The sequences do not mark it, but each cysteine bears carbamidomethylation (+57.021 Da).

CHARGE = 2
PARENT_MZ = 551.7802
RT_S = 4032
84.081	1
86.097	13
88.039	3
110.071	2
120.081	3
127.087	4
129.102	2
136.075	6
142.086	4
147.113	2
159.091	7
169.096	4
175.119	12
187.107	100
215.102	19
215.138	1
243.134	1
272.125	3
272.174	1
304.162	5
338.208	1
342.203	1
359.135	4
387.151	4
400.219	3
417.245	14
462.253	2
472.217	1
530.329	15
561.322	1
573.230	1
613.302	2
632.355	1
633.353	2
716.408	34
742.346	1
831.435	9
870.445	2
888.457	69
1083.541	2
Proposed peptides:
1. DVGDWILER (high, 99%)
Modifications: none
Precursor error: +0.3 ppm
Explained intensity: 88%
Protein match: Serine aminopeptidase S33 domain-containing protein (SMACR_06635, A0A8S8ZP31)
Residues: 292-300
Taxon: Sordaria macrospora
Precursor neutral mass: 1101.546 Da
Residues the ladder does not order: D1-V2
Labelled peaks: 86.10 -> immonium L/I, 88.04 -> a1, 159.09 -> immonium W, 175.12 -> y1, 187.11 -> a2, 215.10 -> b2, 215.14 -> internal LE-CO, 243.13 -> internal LE, 272.13 -> b3, 304.16 -> y2, 359.14 -> internal GDW, 387.15 -> b4, 400.22 -> y3-NH3, 417.25 -> y3, 472.22 -> internal GDWI, 530.33 -> y4, 573.23 -> b5, 716.41 -> y5, 831.44 -> y6, 870.45 -> y7-H2O, 888.46 -> y7

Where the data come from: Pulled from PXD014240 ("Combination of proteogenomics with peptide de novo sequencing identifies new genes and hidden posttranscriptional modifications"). Origin (species): Sordaria macrospora. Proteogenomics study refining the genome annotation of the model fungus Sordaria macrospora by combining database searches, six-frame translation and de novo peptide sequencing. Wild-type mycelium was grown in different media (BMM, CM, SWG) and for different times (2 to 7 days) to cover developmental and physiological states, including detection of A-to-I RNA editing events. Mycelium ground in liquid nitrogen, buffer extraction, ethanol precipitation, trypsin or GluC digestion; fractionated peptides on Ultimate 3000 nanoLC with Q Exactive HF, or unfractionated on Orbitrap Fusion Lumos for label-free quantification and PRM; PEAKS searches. Sample details: strain: R19027 (wild type); genotype: wild type; genome: PRJNA391581; material: mycelium; time: 7 days; medium: BMM liquid medium; method: trypsin digestion, pH 8. Enzyme: trypsin.